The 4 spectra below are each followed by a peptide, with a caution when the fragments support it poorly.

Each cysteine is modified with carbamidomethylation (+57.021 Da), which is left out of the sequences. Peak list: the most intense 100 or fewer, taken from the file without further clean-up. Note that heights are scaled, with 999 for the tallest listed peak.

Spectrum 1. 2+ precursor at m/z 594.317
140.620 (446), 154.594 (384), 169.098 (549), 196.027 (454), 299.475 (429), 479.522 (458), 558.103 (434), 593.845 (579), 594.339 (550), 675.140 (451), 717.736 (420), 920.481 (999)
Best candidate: APVTATGEAATAK
Confidence: outside chance, 35%
Peak annotations: 920.48 [y10], 169.10 [b2]

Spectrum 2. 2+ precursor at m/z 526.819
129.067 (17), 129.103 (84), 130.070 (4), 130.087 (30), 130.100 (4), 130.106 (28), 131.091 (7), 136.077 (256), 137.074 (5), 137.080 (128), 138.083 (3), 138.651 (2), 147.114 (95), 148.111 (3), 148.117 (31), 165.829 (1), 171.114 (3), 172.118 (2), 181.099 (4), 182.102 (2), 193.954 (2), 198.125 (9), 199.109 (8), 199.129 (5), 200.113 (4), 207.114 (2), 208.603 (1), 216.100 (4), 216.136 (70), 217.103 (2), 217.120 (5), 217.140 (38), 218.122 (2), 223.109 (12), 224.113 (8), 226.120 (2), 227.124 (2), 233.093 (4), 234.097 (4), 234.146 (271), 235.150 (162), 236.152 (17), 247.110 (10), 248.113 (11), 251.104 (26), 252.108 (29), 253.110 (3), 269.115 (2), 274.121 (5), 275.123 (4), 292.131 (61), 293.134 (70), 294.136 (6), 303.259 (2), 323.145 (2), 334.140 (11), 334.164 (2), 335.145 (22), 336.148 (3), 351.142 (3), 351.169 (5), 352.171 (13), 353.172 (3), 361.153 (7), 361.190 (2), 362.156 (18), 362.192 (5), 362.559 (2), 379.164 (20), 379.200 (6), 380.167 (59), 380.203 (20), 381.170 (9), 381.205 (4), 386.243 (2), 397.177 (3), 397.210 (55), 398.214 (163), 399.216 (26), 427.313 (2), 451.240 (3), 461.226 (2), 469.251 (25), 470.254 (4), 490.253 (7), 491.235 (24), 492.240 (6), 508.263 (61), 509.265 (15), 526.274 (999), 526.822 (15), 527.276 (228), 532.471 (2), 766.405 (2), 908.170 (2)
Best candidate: none found

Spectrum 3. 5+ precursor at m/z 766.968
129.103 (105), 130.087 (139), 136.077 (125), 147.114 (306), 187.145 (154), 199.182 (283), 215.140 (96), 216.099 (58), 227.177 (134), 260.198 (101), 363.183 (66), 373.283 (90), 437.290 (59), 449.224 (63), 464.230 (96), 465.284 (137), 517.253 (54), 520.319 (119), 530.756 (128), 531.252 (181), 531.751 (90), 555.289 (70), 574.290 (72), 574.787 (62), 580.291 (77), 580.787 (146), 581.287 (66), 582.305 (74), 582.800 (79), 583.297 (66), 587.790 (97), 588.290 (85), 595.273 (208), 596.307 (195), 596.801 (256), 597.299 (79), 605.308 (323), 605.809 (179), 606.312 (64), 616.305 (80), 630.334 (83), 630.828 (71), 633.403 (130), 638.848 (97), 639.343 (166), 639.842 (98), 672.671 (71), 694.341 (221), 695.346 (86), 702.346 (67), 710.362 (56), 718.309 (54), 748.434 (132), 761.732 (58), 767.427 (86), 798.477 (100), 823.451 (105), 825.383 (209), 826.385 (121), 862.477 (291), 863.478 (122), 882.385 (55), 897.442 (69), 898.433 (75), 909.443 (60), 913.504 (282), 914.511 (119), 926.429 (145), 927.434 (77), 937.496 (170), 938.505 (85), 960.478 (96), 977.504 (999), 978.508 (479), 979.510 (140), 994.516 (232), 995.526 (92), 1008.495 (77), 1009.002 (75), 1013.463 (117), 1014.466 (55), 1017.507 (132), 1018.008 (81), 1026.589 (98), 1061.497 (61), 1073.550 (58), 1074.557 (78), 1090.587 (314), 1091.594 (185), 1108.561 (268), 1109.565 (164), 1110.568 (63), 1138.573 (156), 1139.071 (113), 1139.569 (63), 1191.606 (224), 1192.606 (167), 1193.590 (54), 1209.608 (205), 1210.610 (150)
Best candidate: not identified

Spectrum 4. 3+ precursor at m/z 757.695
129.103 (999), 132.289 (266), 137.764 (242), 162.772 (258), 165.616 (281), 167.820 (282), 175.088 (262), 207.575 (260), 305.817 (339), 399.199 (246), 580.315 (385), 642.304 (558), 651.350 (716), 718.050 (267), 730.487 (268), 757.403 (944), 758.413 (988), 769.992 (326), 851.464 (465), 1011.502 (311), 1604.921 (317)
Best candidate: no peptide assigned

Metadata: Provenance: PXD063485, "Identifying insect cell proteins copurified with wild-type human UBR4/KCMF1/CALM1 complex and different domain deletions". The biological material was derived from Trichoplusia ni. Proteolysis was carried out with trypsin. Tandem mass spectra were obtained on Orbitrap Exploris 480 by means of HCD fragmentation.